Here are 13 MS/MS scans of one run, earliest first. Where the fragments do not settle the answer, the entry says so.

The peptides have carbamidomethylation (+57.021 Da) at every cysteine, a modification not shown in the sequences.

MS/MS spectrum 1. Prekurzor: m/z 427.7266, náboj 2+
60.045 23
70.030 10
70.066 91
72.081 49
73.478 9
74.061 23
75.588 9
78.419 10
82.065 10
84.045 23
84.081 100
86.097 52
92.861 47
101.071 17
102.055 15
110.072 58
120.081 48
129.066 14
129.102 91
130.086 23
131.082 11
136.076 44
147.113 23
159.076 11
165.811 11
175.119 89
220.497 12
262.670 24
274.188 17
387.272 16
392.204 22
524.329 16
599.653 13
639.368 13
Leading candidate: AGSDHLVR (0.98)
Formula: C35H59N13O12
Fragment ions: 175.12 [y1] | 274.19 [y2] | 387.27 [y3] | 524.33 [y4] | 262.67 [y4^2] | 639.37 [y5] | 392.20 [y7^2] | 129.07 [b2] | 101.07 [a2] | 60.05 [imm(S)] | 72.08 [imm(V)] | 86.10 [imm(L/I)] | 110.07 [imm(H)]

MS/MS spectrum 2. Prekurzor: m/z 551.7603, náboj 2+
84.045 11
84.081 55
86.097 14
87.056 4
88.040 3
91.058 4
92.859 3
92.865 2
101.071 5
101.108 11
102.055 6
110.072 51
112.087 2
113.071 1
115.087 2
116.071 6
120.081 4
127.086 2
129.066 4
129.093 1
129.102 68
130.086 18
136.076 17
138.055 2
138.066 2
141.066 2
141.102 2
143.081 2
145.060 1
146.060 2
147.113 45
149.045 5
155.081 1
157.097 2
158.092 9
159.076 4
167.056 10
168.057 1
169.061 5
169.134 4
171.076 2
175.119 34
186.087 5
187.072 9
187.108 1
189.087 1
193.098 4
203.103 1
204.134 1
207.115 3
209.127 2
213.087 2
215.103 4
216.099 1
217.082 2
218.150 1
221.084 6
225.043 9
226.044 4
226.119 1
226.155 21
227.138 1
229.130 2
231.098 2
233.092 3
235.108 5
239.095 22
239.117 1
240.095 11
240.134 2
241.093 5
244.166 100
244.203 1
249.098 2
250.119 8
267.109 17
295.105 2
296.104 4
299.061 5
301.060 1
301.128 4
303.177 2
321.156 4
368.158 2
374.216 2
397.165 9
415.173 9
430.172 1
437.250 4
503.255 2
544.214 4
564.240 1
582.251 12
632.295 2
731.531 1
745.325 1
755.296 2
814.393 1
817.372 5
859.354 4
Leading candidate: EGVGQEEAQR (0.80)
Fragment ions: 175.12 [y1] | 303.18 [y2] | 374.22 [y3] | 503.26 [y4] | 632.30 [y5] | 817.37 [y7] | 187.07 [b2] | 158.09 [y1-NH3] | 169.06 [b2-H2O] | 582.25 [b6-H2O] | 102.06 [a1] | 159.08 [a2] | 84.05 [imm(E-H2O)] | 101.07 [imm(Q)] | 112.09 [imm(R-NH3)]

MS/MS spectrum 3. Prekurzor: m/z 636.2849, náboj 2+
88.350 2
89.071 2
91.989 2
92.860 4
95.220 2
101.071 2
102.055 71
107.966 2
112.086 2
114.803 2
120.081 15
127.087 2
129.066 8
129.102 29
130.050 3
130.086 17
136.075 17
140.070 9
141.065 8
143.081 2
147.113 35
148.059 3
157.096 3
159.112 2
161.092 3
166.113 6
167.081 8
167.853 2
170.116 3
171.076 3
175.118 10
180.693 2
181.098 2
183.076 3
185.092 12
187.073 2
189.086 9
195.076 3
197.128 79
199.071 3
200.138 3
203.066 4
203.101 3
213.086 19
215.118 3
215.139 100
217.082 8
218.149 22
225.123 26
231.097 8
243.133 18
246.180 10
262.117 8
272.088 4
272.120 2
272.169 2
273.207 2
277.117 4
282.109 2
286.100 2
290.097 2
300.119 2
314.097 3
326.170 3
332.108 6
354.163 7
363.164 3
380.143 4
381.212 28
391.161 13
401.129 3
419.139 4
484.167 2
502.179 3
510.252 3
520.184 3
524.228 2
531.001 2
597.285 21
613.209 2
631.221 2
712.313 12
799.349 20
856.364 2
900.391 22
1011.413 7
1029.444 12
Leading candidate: ELETSDSEYAK (0.99)
Formula: C53H82N12O24
Fragment ions: 147.11 [y1] | 218.15 [y2] | 381.21 [y3] | 510.25 [y4] | 597.29 [y5] | 712.31 [y6] | 799.35 [y7] | 900.39 [y8] | 1029.44 [y9] | 243.13 [b2] | 129.10 [y1-H2O] | 130.09 [y1-NH3] | 200.14 [y2-H2O] | 1011.41 [y9-H2O] | 225.12 [b2-H2O] | 354.16 [b3-H2O] | 102.06 [a1] | 215.14 [a2] | 161.09 [int(TS-CO)] | 171.08 [int(TS-H2O)] | 189.09 [int(TS)] | 199.07 [int(SE-H2O)] | 203.07 [int(SD)] | 203.10 [int(ET-CO)] | 213.09 [int(ET-H2O)] | 217.08 [int(SE)] | 231.10 [int(ET)] | 272.09 [int(SDS-H2O)] | 290.10 [int(SDS)] | 314.10 [int(DSE-H2O)] | 332.11 [int(DSE)] | 380.14 [int(SEY)] | 419.14 [int(SDSE)] | 136.08 [imm(Y)]

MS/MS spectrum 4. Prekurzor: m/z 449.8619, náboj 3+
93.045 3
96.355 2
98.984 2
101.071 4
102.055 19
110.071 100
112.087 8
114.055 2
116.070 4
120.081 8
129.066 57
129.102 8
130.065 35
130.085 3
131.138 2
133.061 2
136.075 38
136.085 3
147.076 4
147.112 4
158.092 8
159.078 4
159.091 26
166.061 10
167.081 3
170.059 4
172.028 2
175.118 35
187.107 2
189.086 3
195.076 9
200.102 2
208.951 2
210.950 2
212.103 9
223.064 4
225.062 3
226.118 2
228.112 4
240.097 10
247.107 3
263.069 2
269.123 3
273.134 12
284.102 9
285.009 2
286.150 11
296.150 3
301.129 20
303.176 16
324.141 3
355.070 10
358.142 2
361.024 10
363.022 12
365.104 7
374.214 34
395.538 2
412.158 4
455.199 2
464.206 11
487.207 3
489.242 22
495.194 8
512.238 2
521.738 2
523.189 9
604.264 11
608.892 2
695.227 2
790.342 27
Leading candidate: EQYHWDDAQR (0.99)
Formula: C58H78N18O20; From protein: NADPH-dependent oxidoreductase (LMG27198_36170, A0A9W6LTD4); Position in protein: 235-244
Fragment ions: 175.12 [y1] | 303.18 [y2] | 374.21 [y3] | 489.24 [y4] | 604.26 [y5] | 790.34 [y6] | 464.21 [y7^2] | 158.09 [y1-NH3] | 286.15 [y2-NH3] | 455.20 [y7-H2O^2] | 240.10 [b2-H2O] | 102.06 [a1] | 200.10 [int(AQ)] | 273.13 [int(YH-CO)] | 301.13 [int(YH)] | 487.21 [int(YHW)] | 101.07 [imm(Q)] | 110.07 [imm(H)] | 112.09 [imm(R-NH3)] | 136.08 [imm(Y)] | 159.09 [imm(W)]

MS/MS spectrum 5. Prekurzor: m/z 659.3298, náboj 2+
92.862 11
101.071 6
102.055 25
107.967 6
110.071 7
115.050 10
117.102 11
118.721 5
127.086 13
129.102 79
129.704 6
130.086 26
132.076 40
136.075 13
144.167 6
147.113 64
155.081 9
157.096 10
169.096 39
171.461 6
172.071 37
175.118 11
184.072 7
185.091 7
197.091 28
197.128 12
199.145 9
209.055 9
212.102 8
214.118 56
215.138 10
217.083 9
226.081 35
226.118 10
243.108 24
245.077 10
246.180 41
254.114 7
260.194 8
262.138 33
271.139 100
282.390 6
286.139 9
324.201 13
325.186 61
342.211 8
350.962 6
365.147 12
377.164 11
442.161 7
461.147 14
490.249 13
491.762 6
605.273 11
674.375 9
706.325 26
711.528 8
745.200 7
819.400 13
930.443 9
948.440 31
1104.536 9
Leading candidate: VNGVEITDDDLK (0.99)
Formula: C55H92N14O23; From protein: Parvulin-like PPIase (LMG27198_10050, A0A9W6GSB2); Position in protein: 33-44
Fragment ions: 147.11 [y1] | 260.19 [y2] | 490.25 [y4] | 605.27 [y5] | 706.33 [y6] | 819.40 [y7] | 948.44 [y8] | 1104.54 [y10] | 214.12 [b2] | 271.14 [b3] | 129.10 [y1-H2O] | 130.09 [y1-NH3] | 930.44 [y8-H2O] | 197.09 [b2-NH3] | 254.11 [b3-NH3] | 286.14 [int(GVE)] | 102.06 [imm(E)]

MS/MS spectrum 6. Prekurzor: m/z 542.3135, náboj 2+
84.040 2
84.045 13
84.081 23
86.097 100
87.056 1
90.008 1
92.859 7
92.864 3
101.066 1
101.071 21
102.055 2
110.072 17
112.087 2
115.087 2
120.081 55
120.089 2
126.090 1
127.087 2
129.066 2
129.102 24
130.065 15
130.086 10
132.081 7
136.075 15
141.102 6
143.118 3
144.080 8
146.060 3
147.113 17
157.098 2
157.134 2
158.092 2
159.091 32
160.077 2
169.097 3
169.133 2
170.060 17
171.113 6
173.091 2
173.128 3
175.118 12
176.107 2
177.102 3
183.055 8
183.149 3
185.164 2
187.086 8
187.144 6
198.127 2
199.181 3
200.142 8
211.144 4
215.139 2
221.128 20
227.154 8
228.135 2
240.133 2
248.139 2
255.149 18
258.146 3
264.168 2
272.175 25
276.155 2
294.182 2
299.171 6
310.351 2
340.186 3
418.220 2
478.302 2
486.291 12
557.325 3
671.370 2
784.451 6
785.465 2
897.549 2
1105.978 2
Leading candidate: WILNAPLEK (0.98)
Formula: C52H82N12O13; From protein: VOC family protein (F7D13_01350, A0ABX6EFQ2); Position in protein: 129-137
Fragment ions: 147.11 [y1] | 276.16 [y2] | 486.29 [y4] | 557.33 [y5] | 671.37 [y6] | 784.45 [y7] | 897.55 [y8] | 129.10 [y1-H2O] | 130.09 [y1-NH3] | 258.15 [y2-H2O] | 272.18 [a2] | 299.17 [int(LNA)] | 340.19 [int(PLE)] | 84.05 [imm(E-H2O)] | 84.08 [imm(K-NH3)] | 86.10 [imm(L/I)] | 87.06 [imm(N)] | 102.06 [imm(E)] | 159.09 [imm(W)]

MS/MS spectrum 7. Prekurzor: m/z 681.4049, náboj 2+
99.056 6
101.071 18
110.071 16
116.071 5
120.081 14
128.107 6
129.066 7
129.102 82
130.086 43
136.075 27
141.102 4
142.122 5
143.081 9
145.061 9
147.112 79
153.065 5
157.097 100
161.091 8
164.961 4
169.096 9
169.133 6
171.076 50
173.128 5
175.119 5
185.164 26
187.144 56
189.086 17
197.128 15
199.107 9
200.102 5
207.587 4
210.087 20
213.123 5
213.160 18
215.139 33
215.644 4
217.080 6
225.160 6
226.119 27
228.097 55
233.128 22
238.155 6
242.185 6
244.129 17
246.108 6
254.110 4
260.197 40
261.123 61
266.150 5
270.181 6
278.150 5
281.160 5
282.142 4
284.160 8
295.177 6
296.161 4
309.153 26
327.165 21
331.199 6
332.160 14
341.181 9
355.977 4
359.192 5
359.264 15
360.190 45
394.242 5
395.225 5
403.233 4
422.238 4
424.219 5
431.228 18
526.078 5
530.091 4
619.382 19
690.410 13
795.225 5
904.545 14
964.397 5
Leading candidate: unassigned

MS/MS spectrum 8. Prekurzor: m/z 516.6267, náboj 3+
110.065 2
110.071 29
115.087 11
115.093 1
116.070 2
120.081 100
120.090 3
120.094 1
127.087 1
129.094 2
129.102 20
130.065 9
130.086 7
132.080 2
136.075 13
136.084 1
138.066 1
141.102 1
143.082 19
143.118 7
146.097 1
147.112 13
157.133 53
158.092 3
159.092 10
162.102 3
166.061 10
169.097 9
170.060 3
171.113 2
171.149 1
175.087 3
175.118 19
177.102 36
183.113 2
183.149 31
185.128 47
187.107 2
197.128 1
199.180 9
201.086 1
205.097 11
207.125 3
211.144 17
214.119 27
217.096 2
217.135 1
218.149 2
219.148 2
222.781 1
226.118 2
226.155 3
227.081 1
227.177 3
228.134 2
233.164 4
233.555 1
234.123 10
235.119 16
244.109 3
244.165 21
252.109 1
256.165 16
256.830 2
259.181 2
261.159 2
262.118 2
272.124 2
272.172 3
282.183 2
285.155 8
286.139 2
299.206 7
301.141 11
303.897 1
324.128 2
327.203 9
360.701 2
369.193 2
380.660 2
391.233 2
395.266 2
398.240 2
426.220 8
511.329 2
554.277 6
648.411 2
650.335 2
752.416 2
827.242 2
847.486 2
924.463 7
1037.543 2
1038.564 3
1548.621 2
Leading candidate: LAAAAIIGDVVQGGHR (0.99)
Formula: C67H114N22O20; From protein: MFS transporter (sun, A0A9W6GVW5); Position in protein: 43-58
Fragment ions: 175.12 [y1] | 426.22 [y4] | 554.28 [y5] | 752.42 [y7] | 924.46 [y9] | 1037.54 [y10] | 185.13 [b2] | 256.17 [b3] | 327.20 [b4] | 398.24 [b5] | 511.33 [b6] | 158.09 [y1-NH3] | 157.13 [a2] | 299.21 [a4] | 214.12 [int(AAA)] | 252.11 [int(GGH)] | 272.12 [int(GDV)] | 285.16 [int(VQG)] | 286.14 [int(IGD)] | 110.07 [imm(H)]

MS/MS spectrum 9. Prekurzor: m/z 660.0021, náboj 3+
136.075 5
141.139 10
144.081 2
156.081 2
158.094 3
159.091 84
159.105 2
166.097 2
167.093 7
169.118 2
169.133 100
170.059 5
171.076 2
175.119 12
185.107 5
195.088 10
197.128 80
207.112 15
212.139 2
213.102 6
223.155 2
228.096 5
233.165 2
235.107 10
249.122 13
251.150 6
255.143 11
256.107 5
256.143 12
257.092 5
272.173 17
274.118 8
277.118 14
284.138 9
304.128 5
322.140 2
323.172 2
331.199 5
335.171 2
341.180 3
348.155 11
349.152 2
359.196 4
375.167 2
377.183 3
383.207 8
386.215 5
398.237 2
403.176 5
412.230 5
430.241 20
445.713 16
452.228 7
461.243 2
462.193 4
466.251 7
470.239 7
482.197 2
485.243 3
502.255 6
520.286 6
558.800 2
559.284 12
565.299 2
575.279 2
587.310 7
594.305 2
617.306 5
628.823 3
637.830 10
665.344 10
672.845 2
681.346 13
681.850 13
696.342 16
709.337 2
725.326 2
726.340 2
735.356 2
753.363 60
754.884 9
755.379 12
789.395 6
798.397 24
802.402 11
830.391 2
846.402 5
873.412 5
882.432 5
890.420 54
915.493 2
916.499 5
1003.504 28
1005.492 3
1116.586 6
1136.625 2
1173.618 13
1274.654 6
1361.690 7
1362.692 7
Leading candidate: none found

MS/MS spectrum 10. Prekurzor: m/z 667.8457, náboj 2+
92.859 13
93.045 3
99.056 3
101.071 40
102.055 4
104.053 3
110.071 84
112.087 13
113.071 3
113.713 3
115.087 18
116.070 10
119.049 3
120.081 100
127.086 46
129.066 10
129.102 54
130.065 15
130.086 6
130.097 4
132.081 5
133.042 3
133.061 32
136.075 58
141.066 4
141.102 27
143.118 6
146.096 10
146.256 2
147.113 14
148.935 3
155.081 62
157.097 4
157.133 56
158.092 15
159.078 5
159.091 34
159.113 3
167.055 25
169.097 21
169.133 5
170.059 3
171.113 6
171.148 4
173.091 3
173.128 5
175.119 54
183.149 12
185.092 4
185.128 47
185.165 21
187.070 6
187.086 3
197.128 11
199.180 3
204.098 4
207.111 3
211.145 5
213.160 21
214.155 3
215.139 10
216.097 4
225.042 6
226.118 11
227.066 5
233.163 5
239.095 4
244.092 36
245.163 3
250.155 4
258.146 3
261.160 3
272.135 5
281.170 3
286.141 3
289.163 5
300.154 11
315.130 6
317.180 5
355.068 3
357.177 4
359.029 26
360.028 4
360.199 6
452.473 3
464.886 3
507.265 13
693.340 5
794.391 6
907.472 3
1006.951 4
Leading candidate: LADQLTWFANR (0.95)
Formula: C61H91N17O17; From protein: Pilus assembly protein PilZ (LMG27198_26080, A0A9W6GVC3); Position in protein: 99-109
Fragment ions: 175.12 [y1] | 289.16 [y2] | 360.20 [y3] | 507.27 [y4] | 693.34 [y5] | 794.39 [y6] | 907.47 [y7] | 185.13 [b2] | 300.15 [b3] | 158.09 [y1-NH3] | 272.14 [y2-NH3] | 157.13 [a2] | 315.13 [int(ADQ)] | 357.18 [int(DQL)] | 101.07 [imm(Q)] | 112.09 [imm(R-NH3)] | 120.08 [imm(F)] | 159.09 [imm(W)]

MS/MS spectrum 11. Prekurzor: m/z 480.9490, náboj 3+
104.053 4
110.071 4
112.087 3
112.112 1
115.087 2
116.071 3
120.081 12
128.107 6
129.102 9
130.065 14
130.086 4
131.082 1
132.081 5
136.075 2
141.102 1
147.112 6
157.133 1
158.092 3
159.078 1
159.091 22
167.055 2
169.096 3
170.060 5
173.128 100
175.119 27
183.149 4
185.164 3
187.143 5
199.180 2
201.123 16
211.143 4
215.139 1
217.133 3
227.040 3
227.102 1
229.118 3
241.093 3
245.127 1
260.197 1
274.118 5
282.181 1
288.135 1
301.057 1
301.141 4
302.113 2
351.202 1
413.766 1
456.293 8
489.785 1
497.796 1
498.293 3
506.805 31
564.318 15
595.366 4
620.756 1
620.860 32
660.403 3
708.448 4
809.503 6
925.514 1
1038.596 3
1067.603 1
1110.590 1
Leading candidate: SLIDWTIRPAIR (0.95)
Formula: C66H109N19O17
Fragment ions: 175.12 [y1] | 456.29 [y4] | 413.77 [y7^2] | 506.81 [y8^2] | 564.32 [y9^2] | 620.86 [y10^2] | 201.12 [b2] | 158.09 [y1-NH3] | 595.37 [y5-NH3] | 708.45 [y6-NH3] | 809.50 [y7-NH3] | 497.80 [y8-H2O^2] | 498.29 [y8-NH3^2] | 173.13 [a2] | 141.10 [int(PA-CO)] | 169.10 [int(PA)] | 187.14 [int(TI-CO)] | 215.14 [int(TI)] | 229.12 [int(ID)] | 274.12 [int(DW-CO)] | 282.18 [int(PAI)] | 288.14 [int(WT)] | 302.11 [int(DW)] | 112.09 [imm(R-NH3)] | 159.09 [imm(W)]

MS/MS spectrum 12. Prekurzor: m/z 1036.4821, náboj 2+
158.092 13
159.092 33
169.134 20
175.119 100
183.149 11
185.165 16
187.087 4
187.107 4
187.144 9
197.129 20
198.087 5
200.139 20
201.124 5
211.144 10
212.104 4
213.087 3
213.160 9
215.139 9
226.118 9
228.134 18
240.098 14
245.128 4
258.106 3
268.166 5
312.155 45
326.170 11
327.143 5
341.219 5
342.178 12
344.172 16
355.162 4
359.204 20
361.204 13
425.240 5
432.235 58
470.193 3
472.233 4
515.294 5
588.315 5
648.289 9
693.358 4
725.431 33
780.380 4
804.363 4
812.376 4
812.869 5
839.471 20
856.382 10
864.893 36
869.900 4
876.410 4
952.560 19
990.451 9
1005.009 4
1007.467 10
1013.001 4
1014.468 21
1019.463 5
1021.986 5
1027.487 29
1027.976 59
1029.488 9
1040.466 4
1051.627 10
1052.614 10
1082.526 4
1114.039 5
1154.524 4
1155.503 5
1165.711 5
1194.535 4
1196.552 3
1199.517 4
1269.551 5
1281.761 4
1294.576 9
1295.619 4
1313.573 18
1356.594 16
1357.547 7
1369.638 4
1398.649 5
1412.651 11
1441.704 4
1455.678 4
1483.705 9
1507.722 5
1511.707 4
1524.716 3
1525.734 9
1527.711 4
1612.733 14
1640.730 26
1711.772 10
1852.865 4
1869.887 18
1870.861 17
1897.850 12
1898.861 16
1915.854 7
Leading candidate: no peptide assigned

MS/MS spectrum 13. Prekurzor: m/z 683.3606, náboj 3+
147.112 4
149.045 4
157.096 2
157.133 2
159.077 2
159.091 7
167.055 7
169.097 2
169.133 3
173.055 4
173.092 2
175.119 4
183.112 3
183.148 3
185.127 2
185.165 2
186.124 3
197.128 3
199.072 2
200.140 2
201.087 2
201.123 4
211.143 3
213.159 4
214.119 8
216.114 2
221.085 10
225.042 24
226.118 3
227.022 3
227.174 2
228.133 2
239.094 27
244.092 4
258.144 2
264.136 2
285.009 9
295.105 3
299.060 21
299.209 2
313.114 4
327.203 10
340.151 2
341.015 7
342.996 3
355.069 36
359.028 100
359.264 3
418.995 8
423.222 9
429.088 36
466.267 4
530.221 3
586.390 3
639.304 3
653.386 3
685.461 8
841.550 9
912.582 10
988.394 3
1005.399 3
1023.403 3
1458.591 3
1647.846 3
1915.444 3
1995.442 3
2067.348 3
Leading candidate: DGASAQYGSDAIAGVVNIVLK (0.90)
Formula: C89H146N24O31
Fragment ions: 147.11 [y1] | 359.26 [y3] | 586.39 [y5] | 685.46 [y6] | 841.55 [y8] | 912.58 [y9] | 173.06 [b2] | 244.09 [b3] | 530.22 [b6] | 1023.40 [b11] | 313.11 [b4-H2O]

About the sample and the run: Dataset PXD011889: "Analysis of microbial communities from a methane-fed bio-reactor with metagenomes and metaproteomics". Microbial communities from a methane-fed bioreactor using selenate as the electron acceptor were studied to link community members to methane oxidation and selenate reduction. Metagenomes from biological replicates served as the protein database for metaproteomic detection of expressed proteins. Sample details: organism: bioreactor microbial community (Methylocystis, Pseudoxanthomonas, Meiothermus); treatment: methane with selenate as electron acceptor. The protein sample was treated with trypsin for digestion. Fragmentation by HCD; spectra measured on Q Exactive Plus.